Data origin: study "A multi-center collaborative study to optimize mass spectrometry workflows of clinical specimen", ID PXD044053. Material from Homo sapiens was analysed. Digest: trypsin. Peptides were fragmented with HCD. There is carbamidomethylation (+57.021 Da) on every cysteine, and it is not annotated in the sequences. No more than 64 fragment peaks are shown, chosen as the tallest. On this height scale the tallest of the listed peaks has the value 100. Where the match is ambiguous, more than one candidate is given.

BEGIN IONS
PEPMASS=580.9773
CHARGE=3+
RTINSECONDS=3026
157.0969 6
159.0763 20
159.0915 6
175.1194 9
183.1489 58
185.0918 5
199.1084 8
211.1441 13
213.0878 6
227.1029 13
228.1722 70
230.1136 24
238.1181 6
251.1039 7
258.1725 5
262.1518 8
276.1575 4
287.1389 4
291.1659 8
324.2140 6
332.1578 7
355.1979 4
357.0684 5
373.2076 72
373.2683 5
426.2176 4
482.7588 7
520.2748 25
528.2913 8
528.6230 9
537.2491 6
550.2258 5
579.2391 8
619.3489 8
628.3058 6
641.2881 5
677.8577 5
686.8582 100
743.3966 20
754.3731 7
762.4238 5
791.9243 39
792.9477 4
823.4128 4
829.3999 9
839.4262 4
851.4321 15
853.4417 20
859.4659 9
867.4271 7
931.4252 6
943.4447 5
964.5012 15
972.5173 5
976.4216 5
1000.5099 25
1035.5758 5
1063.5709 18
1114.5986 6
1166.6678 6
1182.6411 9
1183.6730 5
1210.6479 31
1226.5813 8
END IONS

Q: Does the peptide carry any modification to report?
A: None.

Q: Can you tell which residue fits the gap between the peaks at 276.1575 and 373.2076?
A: With a residue mass of 97.0528, proline (P) matches the gap of 97.0501.

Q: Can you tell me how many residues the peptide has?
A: The peptide is 15 residues long.

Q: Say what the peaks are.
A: 276.1575 is y2 +EK, 373.2076 is y3 +P, 520.2748 is y4 +F, 619.3489 is y5 +V, 686.8582 is y11++, 743.3966 is y12++ +L, 791.9243 is y13++ +P, 159.0763 is b2 +AS, 355.1979 is y3-H2O, 972.5173 is y8-H2O, 677.8577 is y11-H2O++, 238.1181 is b3-H2O, 641.2881 is internal-PREEE, 754.3731 is internal-PREEEI

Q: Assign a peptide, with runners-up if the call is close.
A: ASPLPREEEIVFPEK
How sure: confident
Other possibilities: none close

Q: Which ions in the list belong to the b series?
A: b2.

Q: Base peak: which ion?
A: m/z 686.8582: y11++, the last 11 residues (PREEEIVFPEK), charge 2+.

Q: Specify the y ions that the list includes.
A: y2, y3, y4, y5, y11, y12 and y13.